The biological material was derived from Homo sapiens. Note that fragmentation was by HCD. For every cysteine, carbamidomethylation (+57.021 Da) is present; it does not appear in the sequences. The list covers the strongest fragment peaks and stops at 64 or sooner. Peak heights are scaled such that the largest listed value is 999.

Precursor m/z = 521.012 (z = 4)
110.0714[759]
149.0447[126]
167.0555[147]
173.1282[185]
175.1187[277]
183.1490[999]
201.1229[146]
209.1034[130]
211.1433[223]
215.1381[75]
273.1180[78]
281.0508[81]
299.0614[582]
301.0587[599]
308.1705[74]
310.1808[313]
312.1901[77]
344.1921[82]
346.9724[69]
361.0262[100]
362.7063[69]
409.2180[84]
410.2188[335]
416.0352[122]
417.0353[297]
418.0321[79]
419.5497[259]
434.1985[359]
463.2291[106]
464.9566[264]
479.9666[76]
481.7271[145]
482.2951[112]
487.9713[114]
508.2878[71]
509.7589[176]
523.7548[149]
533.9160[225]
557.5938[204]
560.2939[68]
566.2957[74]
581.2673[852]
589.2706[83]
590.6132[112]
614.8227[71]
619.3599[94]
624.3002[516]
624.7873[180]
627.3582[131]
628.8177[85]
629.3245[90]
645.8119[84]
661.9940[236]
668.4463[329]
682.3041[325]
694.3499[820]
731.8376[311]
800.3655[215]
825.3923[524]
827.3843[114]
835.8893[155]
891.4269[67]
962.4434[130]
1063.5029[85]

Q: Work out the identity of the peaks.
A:
| m/z | ion |
|---|---|
| 175.1187 | y1 +R |
| 434.1985 | y4 +GSD |
| 581.2673 | y5 +F |
| 694.3499 | y6 +L |
| 825.3923 | y7 +M |
| 962.4434 | y8 +H |
| 481.7271 | y8^2 |
| 1063.5029 | y9 +T |
| 624.7873 | y11^2 +GQ |
| 682.3041 | y12^2 +D |
| 731.8376 | y13^2 +V |
| 800.3655 | y14^2 +H |
| 533.9160 | y14^3 |
| 835.8893 | y15^2 +A |
| 557.5938 | y15^3 |
| 590.6132 | y16^3 +V |
| 624.3002 | y17^3 +T |
| 661.9940 | y18^3 +I |
| 211.1433 | b2 +PI |
| 312.1901 | b3 +T |
| 482.2951 | b5 +VA |
| 619.3599 | b6 +H |
| 310.1808 | b6^2 |
| 560.2939 | b11^2 |
| 628.8177 | b12^2 +H |
| 419.5497 | b12^3 |
| 463.2291 | b13^3 +M |
| 273.1180 | y2-NH3 |
| 827.3843 | y15-NH3^2 |
| 183.1490 | a2 |
| 173.1282 | internal TV-CO |
| 201.1229 | internal TV |
| 209.1034 | internal AH |
| 215.1381 | internal IT |
| 308.1705 | internal VAH |
| 409.2180 | internal TVAH |
| 110.0714 | immonium H |
| 629.3245 | b12^2 isotope |

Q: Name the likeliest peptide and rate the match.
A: PITVAHVDGQTHMLFGSDR
Reliability: 99%

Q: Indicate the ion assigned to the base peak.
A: m/z 183.1490, ion a2, the first 2 residues (PI), charge 1+, minus CO.

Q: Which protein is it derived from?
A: Glutathione S-transferase kappa 1 (GSTK1, Q9Y2Q3), residues 184 to 202.

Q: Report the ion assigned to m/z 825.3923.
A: m/z 825.3923 represents y7, namely the last 7 residues (MLFGSDR), charge 1+.

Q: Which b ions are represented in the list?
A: b2, b3, b5, b6, b11, b12 and b13.